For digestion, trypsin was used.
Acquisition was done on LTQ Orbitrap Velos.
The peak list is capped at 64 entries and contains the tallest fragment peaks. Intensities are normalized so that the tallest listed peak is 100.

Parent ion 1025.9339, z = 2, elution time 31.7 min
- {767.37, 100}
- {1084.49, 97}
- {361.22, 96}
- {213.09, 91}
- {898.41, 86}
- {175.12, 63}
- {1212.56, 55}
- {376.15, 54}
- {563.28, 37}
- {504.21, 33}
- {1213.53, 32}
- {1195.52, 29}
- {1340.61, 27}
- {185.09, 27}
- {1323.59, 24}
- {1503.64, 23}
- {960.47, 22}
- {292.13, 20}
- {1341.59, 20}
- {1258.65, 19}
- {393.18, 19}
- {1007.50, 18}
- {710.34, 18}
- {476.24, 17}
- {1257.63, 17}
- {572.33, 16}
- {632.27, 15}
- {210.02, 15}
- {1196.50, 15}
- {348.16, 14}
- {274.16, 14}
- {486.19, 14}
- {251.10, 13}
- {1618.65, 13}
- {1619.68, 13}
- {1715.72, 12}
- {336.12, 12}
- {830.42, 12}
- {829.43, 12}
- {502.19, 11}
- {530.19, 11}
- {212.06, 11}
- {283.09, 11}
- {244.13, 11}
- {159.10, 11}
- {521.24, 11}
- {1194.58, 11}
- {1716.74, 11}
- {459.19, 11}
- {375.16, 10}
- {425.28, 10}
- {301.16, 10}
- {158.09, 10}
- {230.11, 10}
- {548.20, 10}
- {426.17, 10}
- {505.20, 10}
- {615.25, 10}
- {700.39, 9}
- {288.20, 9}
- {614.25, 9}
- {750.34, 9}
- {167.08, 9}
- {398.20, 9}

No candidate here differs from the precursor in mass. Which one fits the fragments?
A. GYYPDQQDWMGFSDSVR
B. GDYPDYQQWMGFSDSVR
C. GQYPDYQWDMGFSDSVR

Answer: B (GDYPDYQQWMGFSDSVR). b and y ions that find a matching peak: 7 for A, 12 for B and 6 for C.

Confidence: 99%
Fragment matches:
y(1)-NH3 158.09
y(1) 175.12
PD-CO internal 185.09
PD internal 213.09
YQ internal 292.13
b(3) 336.12
y(3) 361.22
DYP internal 376.15
PDYQ internal 504.21
b(5)-H2O 530.19
b(5) 548.20
y(5) 563.28
PDYQQ internal 632.27
y(6) 710.34
y(7)-NH3 750.34
y(7) 767.37
y(8) 898.41
y(9) 1084.49
y(10)-NH3 1195.52
y(10) 1212.56
y(11)-NH3 1323.59
y(11) 1340.61
y(14) 1715.72